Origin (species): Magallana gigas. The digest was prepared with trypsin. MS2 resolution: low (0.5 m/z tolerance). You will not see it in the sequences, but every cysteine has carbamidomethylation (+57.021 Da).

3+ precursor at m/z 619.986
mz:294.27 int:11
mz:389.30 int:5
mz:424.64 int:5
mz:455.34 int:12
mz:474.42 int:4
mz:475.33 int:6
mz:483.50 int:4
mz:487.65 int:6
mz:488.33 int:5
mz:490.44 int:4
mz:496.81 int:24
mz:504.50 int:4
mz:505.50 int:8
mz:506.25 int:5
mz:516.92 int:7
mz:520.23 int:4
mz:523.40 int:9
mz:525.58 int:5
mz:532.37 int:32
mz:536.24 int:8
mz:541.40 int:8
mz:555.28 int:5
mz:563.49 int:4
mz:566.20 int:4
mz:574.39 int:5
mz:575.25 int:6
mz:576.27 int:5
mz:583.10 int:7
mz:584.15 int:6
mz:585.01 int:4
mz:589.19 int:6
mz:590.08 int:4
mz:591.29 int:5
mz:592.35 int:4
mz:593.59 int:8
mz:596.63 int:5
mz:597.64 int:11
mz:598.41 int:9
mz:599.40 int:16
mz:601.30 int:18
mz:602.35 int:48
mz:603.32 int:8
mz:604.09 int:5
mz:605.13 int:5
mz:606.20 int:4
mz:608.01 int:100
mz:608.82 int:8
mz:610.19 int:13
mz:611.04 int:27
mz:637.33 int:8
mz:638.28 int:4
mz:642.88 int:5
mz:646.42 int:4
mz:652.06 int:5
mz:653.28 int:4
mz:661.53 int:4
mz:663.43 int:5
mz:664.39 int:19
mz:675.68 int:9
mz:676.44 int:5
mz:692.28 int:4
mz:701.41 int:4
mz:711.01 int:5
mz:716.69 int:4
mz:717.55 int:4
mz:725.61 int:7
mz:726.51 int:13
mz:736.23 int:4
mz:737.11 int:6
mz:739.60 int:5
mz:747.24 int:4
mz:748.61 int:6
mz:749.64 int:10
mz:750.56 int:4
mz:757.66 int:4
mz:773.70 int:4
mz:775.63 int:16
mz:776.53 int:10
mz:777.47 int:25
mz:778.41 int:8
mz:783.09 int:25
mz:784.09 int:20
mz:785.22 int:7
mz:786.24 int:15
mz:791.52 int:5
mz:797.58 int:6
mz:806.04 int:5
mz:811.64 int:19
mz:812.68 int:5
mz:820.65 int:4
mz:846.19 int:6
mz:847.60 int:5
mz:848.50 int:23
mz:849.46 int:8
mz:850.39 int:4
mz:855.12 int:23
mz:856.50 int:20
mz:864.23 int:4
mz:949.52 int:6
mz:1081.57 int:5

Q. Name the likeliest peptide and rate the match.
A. MSATFVGNTTAIQELFK, very high, 98%

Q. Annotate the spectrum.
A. y2 294.27, y4 536.24, y5 664.39, y6 777.47, y7 848.50, y8 949.52, b6 637.33, b9 2+ 455.34, b11 1081.57, b11 2+ 541.40, b14 2+ 726.51, b15 2+ 783.09, b16 2+ 856.50, y11-H2O 2+ 602.35, y15-H2O 2+ 811.64, y16-H2O 2+ 855.12, b10-H2O 2+ 496.81, b11-H2O 2+ 532.37, b6 13C 638.28, y6 13C 778.41, y7 13C 849.46

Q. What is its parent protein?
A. Tubulin beta chain (Q5NT88), residues 363 to 379; the same sequence is also encoded elsewhere (other genes: 4).

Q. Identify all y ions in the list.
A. y2, y4, y5, y6, y7 and y8.

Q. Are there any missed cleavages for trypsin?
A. No missed sites.